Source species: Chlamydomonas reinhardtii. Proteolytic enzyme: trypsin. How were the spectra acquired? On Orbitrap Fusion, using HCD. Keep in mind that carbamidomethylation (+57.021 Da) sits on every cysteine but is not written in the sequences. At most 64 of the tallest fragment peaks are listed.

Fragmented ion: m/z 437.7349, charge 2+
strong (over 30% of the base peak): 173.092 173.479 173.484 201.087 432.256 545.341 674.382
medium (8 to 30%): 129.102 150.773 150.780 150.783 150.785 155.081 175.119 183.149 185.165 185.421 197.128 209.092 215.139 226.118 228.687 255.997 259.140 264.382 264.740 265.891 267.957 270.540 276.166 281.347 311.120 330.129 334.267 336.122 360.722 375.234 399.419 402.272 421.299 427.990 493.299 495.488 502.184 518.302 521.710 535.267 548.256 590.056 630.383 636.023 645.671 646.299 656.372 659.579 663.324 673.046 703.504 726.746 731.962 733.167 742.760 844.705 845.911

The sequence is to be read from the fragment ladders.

Neutral mass 873.455 Da (precursor m/z 437.7349, 2+).

y series from the C-terminal end, starting value H2O + H+ (19.018):
y1 175.119: +156.101 = R
y2 276.166: +101.047 = T
y3 375.234: +99.068 = V
y4 432.256: +57.022 = G
y5 545.341: +113.085 = L/I
y6 674.382: +129.041 = E
From the end of the y ladder to the whole peptide (MH+): 200.08 = a gap (could be A + E, in either order)

Take a proton (1.007) as the start and read the b series from the N-terminus:
b2 201.087: +200.080 = a gap (could be A + E, in either order)
b3 330.129: +129.042 = E

Partial sequence: (200.080 Da)ELGVTR. L stands for leucine or isoleucine, which have the same mass.

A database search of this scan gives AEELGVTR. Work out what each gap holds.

200.080 Da is AE, whose residues add up to 200.080.
The whole peptide comes to 873.456 Da, against 873.455 measured.

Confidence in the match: 99%
Peaks accounted for:
175.119  y1
276.166  y2
375.234  y3
432.256  y4
545.341  y5
674.382  y6
201.087  b2
330.129  b3
259.140  y2-NH3
656.372  y6-H2O
173.092  a2